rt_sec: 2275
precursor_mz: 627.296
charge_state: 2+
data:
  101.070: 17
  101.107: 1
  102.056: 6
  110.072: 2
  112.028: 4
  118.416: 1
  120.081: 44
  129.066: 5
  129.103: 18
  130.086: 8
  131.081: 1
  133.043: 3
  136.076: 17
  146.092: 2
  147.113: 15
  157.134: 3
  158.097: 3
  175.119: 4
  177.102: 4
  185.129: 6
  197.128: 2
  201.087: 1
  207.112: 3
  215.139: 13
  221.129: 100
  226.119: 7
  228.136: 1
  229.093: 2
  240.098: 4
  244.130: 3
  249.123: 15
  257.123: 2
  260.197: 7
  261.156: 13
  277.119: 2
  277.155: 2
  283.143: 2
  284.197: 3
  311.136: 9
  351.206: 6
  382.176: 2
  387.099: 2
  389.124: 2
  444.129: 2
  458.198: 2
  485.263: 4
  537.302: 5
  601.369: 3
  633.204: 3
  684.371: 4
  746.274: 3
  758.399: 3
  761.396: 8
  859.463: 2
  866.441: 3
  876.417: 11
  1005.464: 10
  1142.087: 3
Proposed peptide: TFEDC[+57.0215]GGNILK, 99%
PTMs: carbamidomethylation on C5; Monoisotopic mass: 1252.5758 Da; Share of listed intensity explained: 60%; Backbone bonds with an ion: 6 of 10; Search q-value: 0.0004; Measured neutral mass: 1252.577 Da
Labelled peaks:
Imm-K 101.107
Imm-E 102.056
Imm-F 120.081
y1-H2O+ 129.103
y1-NH3+ 130.086
Imm-C(cam) 133.043
y1+ 147.113
a2+ 221.129
NI internal 228.136
GGN internal 229.093
b2+ 249.123
y2+ 260.197
FE internal 277.119
C[+57.0215]GGN internal 389.124
y6+ 601.369
y7+ 761.396
y8+ 876.417
y9+ 1005.464

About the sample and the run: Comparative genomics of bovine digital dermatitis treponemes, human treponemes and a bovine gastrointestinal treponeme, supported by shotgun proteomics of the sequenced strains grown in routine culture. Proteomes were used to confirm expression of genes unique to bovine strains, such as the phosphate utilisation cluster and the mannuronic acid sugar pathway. The sample: organism: Treponema pedis; material: cell pellet. Proteolysis was carried out with trypsin. Spectra were acquired on Q Exactive.